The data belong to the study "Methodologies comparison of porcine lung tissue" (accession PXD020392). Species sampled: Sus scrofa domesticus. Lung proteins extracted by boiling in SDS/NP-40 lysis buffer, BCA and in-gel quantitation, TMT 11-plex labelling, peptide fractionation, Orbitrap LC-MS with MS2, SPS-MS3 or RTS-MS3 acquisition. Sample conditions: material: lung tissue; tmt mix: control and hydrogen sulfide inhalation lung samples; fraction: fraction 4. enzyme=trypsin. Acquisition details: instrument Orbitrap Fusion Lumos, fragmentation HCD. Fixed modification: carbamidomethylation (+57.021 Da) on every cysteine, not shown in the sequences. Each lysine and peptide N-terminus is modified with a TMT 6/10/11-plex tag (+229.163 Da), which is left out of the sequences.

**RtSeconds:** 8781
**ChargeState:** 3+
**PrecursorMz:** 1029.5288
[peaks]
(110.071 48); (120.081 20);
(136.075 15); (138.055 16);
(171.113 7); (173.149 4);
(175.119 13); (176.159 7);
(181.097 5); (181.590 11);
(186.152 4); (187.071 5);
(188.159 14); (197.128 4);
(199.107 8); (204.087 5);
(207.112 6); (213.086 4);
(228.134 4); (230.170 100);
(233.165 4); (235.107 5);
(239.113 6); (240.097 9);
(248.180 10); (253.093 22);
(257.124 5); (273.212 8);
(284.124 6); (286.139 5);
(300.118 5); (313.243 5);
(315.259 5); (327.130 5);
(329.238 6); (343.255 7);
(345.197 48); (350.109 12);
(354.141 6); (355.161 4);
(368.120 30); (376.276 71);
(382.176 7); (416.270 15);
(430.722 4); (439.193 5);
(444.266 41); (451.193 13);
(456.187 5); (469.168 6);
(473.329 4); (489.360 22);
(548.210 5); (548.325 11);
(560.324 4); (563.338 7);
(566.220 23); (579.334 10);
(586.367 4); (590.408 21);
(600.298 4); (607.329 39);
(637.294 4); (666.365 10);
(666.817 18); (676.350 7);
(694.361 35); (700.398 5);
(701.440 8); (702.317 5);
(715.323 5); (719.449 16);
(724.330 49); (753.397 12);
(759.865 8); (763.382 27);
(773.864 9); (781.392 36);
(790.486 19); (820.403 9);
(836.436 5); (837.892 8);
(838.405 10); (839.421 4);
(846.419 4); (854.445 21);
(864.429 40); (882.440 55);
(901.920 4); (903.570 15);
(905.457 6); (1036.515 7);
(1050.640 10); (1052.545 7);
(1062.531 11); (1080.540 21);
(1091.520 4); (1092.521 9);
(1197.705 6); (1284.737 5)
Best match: DVYSSTPTHDDVQQSFFLAETLK (prob. 99%)
Molecular formula: C133[13C]8H214N30[15N]2O45; Monoisotopic mass: 3085.5650 Da; Mass error: -0.1 ppm; Intensity explained: 78%; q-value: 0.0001
Interpreted peaks: 110.071 (immonium H); 120.081 (immonium F); 136.075 (immonium Y); 171.113 (int. TP-CO); 181.097 (int. TP-H2O); 199.107 (int. TP); 207.112 (int. SF-CO); 228.134 (int. VQ); 230.170 (tag ion); 235.107 (int. SF); 239.113 (int. TH); 253.093 (int. HD); 257.124 (int. QQ); 286.139 (int. STP); 345.197 (b_1); 354.141 (int. THD); 368.120 (int. HDD); 376.276 (y_1); 382.176 (int. SFF); 416.270 (a_2); 444.266 (b_2); 451.193 (int. PTHD); 469.168 (int. THDD); 489.360 (y_2); 566.220 (int. PTHDD); 579.334 (a_3); 590.408 (y_3); 600.298 (b_9-H2O(2+)); 607.329 (b_3); 666.365 (a_4); 666.817 (b_10(2+)); 676.350 (b_4-H2O); 694.361 (b_4); 701.440 (y_4-H2O); 715.323 (b_11-H2O(2+)); 719.449 (y_4); 724.330 (b_11(2+)); 753.397 (a_5); 763.382 (b_5-H2O); 773.864 (b_12(2+)); 781.392 (b_5); 790.486 (y_5); 837.892 (b_13(2+)); 854.445 (a_6); 864.429 (b_6-H2O); 882.440 (b_6); 901.920 (b_14(2+)); 903.570 (y_6); 1050.640 (y_7); 1052.545 (a_8); 1062.531 (b_8-H2O); 1080.540 (b_8); 1197.705 (y_8); 1284.737 (y_9)